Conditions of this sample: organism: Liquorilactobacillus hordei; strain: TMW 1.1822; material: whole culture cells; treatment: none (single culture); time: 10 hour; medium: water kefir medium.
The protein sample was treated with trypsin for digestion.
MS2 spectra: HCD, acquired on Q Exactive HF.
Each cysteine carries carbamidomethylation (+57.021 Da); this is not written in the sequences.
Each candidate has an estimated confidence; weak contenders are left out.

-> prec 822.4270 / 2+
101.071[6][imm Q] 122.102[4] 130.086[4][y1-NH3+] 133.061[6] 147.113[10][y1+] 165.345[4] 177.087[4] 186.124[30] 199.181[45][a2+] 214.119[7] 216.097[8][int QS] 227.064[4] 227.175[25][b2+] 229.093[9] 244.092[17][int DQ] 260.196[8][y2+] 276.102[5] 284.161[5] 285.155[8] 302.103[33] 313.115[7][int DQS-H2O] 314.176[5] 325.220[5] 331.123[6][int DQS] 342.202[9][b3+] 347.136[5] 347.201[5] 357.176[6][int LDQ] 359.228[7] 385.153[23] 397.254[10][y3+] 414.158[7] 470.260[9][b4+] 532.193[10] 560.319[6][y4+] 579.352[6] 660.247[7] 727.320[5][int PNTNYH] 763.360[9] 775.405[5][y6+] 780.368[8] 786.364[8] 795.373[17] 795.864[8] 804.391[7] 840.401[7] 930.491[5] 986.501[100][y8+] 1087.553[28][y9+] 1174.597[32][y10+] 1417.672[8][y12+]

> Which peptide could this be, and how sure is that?
#1 LLDQSTPNTNYHIK - very likely, 90%

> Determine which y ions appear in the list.
y1, y2, y3, y4, y6, y8, y9, y10 and y12.

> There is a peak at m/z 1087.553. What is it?
At m/z 1087.553 the ion is y9+, which denotes the last 9 residues (TPNTNYHIK), charge 1+.

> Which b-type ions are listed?
b2, b3 and b4.

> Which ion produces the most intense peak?
Assignment for m/z 986.501: y8+, i.e. the last 8 residues (PNTNYHIK), charge 1+.